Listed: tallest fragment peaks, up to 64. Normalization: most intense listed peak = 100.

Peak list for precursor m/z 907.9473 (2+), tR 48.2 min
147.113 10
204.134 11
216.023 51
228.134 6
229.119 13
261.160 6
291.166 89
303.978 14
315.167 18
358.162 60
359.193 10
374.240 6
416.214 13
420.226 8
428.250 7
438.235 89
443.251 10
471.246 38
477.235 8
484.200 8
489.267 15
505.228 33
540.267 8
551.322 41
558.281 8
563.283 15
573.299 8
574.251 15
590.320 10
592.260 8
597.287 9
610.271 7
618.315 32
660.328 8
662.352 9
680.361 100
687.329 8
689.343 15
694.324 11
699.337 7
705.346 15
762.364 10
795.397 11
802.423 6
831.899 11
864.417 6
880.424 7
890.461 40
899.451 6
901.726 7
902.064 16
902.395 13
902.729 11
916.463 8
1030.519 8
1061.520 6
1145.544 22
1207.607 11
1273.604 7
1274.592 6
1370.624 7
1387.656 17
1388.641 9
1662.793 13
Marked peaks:
- y1 +K, 147.113
- y3 +NL, 374.240
- y4 +D, 489.267
- y5 +E, 618.315
- y6 +A, 689.343
- y7 +L, 802.423
- y8 +N, 916.463
- y9 +N, 1030.519
- y10 +D, 1145.544
- y11 +Q, 1273.604
- y12 +N, 1387.656
- y12 2+, 694.324
- b3 +LSN, 315.167
- b4 +L, 428.250
- y12-NH3, 1370.624
Rank 1: LSNLNQDNNLAEDNLK
Reliability: 99%
PTMs: none
Formula: C74H123N23O30
Calculated monoisotopic mass: 1813.8806 Da
Precursor error: -0.3 ppm
Residues the ladder does not order: L1-N3, N14-L15

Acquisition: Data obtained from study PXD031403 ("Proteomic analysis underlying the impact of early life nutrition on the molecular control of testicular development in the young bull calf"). In terms of species, the sample is from Bos taurus. Experimental condition: material: testes parenchyma. Digest: trypsin. The mass spectrometer used was Q Exactive, with HCD as the fragmentation method.